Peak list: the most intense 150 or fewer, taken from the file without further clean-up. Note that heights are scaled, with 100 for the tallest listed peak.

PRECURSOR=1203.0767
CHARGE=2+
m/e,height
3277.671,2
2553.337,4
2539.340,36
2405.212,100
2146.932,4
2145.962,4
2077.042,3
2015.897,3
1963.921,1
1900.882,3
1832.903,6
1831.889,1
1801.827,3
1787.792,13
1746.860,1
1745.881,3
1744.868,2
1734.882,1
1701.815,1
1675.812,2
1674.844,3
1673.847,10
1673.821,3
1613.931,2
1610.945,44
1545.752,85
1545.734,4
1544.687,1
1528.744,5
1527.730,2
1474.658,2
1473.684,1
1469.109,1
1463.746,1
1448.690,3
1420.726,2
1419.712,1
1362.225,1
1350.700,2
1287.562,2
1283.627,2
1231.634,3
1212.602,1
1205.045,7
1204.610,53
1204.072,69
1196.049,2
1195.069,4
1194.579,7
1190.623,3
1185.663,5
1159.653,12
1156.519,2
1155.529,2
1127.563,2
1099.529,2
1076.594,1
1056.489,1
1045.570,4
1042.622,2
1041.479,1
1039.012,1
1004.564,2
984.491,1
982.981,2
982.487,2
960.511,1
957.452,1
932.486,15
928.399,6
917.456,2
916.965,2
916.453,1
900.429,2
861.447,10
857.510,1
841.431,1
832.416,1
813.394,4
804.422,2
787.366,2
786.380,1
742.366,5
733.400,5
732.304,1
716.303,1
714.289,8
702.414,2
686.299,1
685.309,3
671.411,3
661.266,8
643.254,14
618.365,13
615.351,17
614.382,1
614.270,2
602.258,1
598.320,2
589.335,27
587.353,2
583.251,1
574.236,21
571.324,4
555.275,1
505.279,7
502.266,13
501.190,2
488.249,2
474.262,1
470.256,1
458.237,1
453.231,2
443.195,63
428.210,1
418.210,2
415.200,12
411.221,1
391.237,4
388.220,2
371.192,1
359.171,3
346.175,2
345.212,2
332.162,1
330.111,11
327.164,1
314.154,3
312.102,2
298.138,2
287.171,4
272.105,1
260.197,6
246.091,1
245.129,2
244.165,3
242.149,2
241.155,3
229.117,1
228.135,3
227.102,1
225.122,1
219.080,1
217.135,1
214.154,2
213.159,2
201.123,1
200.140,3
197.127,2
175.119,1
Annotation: 260.197 -> y2+ | 391.237 -> y3+ | 505.279 -> y4+ | 618.365 -> y5+ | 733.400 -> y6+ | 804.422 -> y7+ | 861.447 -> y8+ | 932.486 -> y9+ | 1045.570 -> y10+ | 1231.634 -> y11+ | 1448.690 -> y13+ | 1545.752 -> y14+ | 1673.847 -> y15+ | 1744.868 -> y16+ | 916.453 -> y17++ | 330.111 -> b3+ | 443.195 -> b4+ | 574.236 -> b5+ | 661.266 -> b6+ | 732.304 -> b7+ | 957.452 -> b9+ | 1473.684 -> b13+ | 1544.687 -> b14+ | 1787.792 -> b17+ | 1900.882 -> b18+ | 2145.962 -> b20+ | 488.249 -> y4-NH3+ | 1527.730 -> y14-H2O+ | 1528.744 -> y14-NH3+ | 312.102 -> b3-H2O+ | 643.254 -> b6-H2O+ | 714.289 -> b7-H2O+ | 415.200 -> a4+ | 200.140 -> internal-AK | 201.123 -> internal-DI-CO | 213.159 -> internal-VL | 217.135 -> internal-LM-CO | 219.080 -> internal-MS | 228.135 -> internal-IN | 229.117 -> internal-DI | 242.149 -> internal-IAG | 245.129 -> internal-LM | 246.091 -> internal-NM | 287.171 -> internal-SAK | 314.154 -> internal-LMS-H2O | 332.162 -> internal-LMS | 359.171 -> internal-INM | 418.210 -> internal-MSAK | 501.190 -> internal-PGC[+57.0215]W | 614.270 -> internal-PGC[+57.0215]WI | 685.309 -> internal-PGC[+57.0215]WIA | 1674.844 -> y15+ iso1 | 1745.881 -> y16+ iso1
Peptide call: C[+39.9949]SVLMSAKPGC[+57.0215]WIAGADINMLK [likely]

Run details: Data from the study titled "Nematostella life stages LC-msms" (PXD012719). The sample was prepared from Nematostella vectensis. The protease here was trypsin. The mass spectrometer used for acquisition was Q Exactive. These are deconvoluted peaks, so an ion of higher charge, the precursor included, can appear at its 1+ m/z.